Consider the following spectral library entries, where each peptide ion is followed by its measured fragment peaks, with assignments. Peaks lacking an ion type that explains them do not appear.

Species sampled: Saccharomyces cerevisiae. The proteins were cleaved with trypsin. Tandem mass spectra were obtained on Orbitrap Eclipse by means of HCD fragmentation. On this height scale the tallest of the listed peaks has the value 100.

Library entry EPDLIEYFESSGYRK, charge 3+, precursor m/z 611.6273
1136.526 41 [b9]
973.475 62 [y8]
826.404 57 [y7]
804.394 32 [y13++ 13C]
803.892 26 [y13++]
746.385 15 [y12++]
697.360 89 [y6]
689.834 68 [y11++]
633.291 100 [y10++]
624.287 43 [y10-H2O++]
568.770 65 [y9++]
523.299 28 [y4]
487.242 22 [y8++]
437.200 46 [b4-H2O]
324.118 97 [b3-H2O]
209.091 60 [b2-H2O]
Confidence: 0.99

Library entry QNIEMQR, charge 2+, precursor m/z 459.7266
790.381 28 [y6]
676.344 60 [y5]
563.259 100 [y4]
545.250 28 [y4-H2O]
450.720 87 [p-H2O++]
434.216 91 [y3]
303.177 20 [y2]
286.147 8 [y2-NH3]
226.081 19 [b2-NH3]
225.097 18 [b2-H2O]
175.118 28 [y1]
Confidence: 0.99

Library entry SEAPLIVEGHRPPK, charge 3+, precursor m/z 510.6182
1145.670 7 [y10]
1032.590 17 [y9]
919.504 42 [y8]
820.437 34 [y7]
721.906 9 [y13++]
692.390 10 [b7-H2O]
691.397 31 [y6]
657.386 100 [y12++]
648.887 6 [y12-H2O++ 13C]
648.383 6 [y12-H2O++]
634.375 6 [y5]
621.867 99 [y11++]
613.364 7 [y11-H2O++ 13C]
612.863 5 [y11-H2O++]
573.341 22 [y10++]
516.800 30 [y9++]
497.319 9 [y4]
460.258 12 [y8++]
438.591 4 [y12+++]
423.294 4 [int. PLIV]
414.914 36 [y11+++]
395.262 5 [int. APLI]
346.203 5 [y6++]
341.217 23 [y3]
324.227 13 [int. PLI]
288.117 14 [b3]
282.181 11 [int. APL]
270.108 3 [b3-H2O]
217.081 90 [b2]
211.143 22 [int. PL]
189.086 66 [a2]
183.149 16 [int. PL-CO]
169.097 4 [int. AP]
Confidence: 0.99

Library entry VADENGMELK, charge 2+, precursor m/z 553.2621
1006.449 64 [y9]
989.429 4 [y9-NH3]
988.437 4 [y9-H2O]
935.412 100 [y8]
917.409 4 [y8-H2O]
820.386 20 [y7]
802.377 5 [y7-H2O]
691.343 29 [y6]
674.320 3 [y6-NH3]
577.300 12 [y5]
432.154 2 [int. ENGM]
397.172 4 [b4-H2O]
389.238 6 [y3]
371.227 4 [y3-H2O]
318.109 2 [int. GME]
286.138 10 [b3]
260.195 9 [y2]
245.075 5 [int. DE]
217.080 4 [int. DE-CO]
187.070 4 [int. AD]
171.111 22 [b2]
Confidence: 0.99